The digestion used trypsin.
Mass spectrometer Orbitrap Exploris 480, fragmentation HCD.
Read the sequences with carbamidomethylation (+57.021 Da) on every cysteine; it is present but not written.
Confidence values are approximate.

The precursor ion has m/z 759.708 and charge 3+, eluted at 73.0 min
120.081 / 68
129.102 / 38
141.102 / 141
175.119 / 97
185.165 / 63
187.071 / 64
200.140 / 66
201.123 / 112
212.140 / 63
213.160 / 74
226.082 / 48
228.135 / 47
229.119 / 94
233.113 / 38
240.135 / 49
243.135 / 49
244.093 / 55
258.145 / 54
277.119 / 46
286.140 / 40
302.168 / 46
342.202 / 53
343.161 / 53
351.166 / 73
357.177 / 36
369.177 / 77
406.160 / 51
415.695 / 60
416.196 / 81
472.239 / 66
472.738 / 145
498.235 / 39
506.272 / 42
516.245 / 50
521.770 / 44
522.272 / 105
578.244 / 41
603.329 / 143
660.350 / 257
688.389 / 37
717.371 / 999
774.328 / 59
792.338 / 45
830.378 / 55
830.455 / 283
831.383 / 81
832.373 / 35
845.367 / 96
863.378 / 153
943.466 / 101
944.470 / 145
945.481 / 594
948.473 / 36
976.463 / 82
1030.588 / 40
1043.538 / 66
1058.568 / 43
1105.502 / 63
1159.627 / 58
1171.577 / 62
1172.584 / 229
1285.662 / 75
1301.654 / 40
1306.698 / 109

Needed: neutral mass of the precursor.
Computed: 2276.102 Da. Method: (m/z − 1.00728) × 3.

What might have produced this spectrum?
* EGVTFEEAIENIDIGGPTMVR | confident, 99%

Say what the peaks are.
F immonium	120.081
y1	175.119
b2	187.071
int(NI-CO)	200.140
int(VT)	201.123
int(EN-H2O)	226.082
int(NI)	228.135
int(ID)	229.119
int(IE)	243.135
int(EN)	244.093
a3	258.145
int(FE)	277.119
b3	286.140
y5 2+	302.168
int(IDI)	342.202
int(NID)	343.161
int(IEN)	357.177
b4-H2O	369.177
int(FEE)	406.160
y4	506.272
b5-H2O	516.245
y5	603.329
y6	660.350
y7	717.371
b7-H2O	774.328
b7	792.338
y8	830.455
b8-H2O	845.367
b8	863.378
y9	945.481
a9	948.473
b9	976.463
y10	1058.568
b10	1105.502
y12	1301.654

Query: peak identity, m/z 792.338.
Assignment for m/z 792.338: b7, i.e. the first 7 residues (EGVTFEE), charge 1+.

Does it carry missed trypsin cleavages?
The peptide contains none.